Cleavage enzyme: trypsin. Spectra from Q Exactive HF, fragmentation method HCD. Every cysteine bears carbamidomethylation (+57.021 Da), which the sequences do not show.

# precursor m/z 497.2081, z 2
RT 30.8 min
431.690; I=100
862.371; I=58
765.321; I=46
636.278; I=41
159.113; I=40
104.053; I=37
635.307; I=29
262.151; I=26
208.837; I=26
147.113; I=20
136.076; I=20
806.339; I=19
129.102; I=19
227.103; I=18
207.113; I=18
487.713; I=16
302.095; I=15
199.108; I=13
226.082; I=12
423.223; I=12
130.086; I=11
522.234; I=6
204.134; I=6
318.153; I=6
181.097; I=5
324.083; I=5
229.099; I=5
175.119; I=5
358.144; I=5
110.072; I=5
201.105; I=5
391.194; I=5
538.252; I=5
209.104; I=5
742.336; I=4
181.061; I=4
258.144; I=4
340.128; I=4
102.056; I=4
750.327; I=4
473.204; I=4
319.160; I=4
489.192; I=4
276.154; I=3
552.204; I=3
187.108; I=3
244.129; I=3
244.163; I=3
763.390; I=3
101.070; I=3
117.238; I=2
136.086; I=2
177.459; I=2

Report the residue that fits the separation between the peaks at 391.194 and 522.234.
The residue mass of methionine (M) is 131.040, which matches the gap of 131.040.

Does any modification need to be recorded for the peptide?
No modifications to list.

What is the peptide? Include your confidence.
1) MPENMESR, 99%

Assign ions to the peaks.
175.119	y1
262.151	y2
391.194	y3
522.234	y4
636.278	y5
765.321	y6
862.371	y7
431.690	y7(2+)
229.099	b2
358.144	b3
201.105	a2
199.108	PE-28 internal
227.103	PE internal
102.056	E immonium
104.053	M immonium
Probably mixed in: QNDPDFEK [z=2] - y1 147.113, y2 276.154, y3 423.223, y4 538.252, y5 635.307, y6 750.327